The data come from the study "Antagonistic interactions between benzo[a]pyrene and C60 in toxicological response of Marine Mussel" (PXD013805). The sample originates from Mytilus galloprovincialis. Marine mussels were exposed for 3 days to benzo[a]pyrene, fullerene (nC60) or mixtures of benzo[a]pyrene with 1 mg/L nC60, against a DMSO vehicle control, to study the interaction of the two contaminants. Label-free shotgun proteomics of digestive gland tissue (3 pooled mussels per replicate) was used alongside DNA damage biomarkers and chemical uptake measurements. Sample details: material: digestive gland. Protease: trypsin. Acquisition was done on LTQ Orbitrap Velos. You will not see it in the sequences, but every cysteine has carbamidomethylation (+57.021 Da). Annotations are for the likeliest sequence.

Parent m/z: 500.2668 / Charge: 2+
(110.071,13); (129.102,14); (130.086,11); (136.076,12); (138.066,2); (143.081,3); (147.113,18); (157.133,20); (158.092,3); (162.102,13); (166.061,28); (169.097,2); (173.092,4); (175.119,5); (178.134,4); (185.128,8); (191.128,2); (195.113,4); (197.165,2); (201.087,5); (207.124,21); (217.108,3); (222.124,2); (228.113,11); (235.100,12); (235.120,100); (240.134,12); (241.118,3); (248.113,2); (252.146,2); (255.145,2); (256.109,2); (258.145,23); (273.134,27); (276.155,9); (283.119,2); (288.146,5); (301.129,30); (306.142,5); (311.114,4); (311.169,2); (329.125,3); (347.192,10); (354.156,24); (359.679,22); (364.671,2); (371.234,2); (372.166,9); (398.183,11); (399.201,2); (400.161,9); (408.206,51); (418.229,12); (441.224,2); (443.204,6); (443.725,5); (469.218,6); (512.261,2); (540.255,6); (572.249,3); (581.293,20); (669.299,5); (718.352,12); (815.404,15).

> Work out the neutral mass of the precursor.
M = (m/z − 1.00728) × 2 = 998.519 Da.

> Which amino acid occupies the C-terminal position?
K = lysine.

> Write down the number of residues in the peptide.
Its length is 9 residues.

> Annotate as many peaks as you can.
y1 +K: 147.113
y2 +E: 276.155
y3 +A: 347.192
y4 +A: 418.229
y5 +Y: 581.293
y6 +H: 718.352
y6++: 359.679
y7 +P: 815.404
y7++: 408.206
y8++ +A: 443.725
b2 +LA: 185.128
y1-H2O: 129.102
y1-NH3: 130.086
y2-H2O: 258.145
y7-H2O++: 399.201
a2: 157.133
YAA internal: 306.142
HYA internal: 372.166
PHY internal: 398.183
HYAA internal: 443.204
APHY internal: 469.218
PHYAA internal: 540.255
PHYAAE internal: 669.299
immonium H: 110.071
immonium Y: 136.076

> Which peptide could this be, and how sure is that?
LAPHYAAEK
Estimated probability: 99%
Lower-ranked matches: none in contention